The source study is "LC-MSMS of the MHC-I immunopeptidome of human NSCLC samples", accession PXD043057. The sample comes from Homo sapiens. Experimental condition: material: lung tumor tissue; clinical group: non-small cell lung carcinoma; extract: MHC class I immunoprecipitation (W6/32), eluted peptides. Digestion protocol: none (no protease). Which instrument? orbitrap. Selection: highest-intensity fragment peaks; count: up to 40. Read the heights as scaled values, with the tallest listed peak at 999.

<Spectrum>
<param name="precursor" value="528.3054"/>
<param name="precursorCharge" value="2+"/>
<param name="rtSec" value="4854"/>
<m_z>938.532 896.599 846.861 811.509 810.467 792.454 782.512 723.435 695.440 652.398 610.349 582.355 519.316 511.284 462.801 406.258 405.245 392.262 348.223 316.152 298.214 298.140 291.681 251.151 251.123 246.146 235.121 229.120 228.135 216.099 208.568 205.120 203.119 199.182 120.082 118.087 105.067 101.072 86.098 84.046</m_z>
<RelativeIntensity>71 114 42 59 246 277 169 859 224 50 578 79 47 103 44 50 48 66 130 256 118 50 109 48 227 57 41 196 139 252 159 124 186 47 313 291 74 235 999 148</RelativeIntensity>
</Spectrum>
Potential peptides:
#1 APRWVLSQV (prob. 0.99)
Molecular formula: C49H78N14O12
Monoisotopic mass: 1054.5924 Da
Mass error: +3.7 ppm
Cleavages seen: 5 of 8
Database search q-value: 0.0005
Observed mass: 1054.596 Da
Order not fixed by the main ion series: A1-W4
Assigned peaks: 86.098 Imm-L/I | 723.435 b_6 | 610.349 b_5 | 118.087 y_1 | 792.454 b_7-H2O | 316.152 y_3-NH3 | 216.099 internal SQ | 810.467 b_7 | 101.072 Imm-Q | 695.440 a_6 | 229.120 y_2-NH3 | 84.046 Imm-Q-NH3 | 228.135 y_2-H2O | 511.284 b_4 | 582.355 a_5 | 938.532 b_8 | 246.146 y_2 | 652.398 internal PRWVL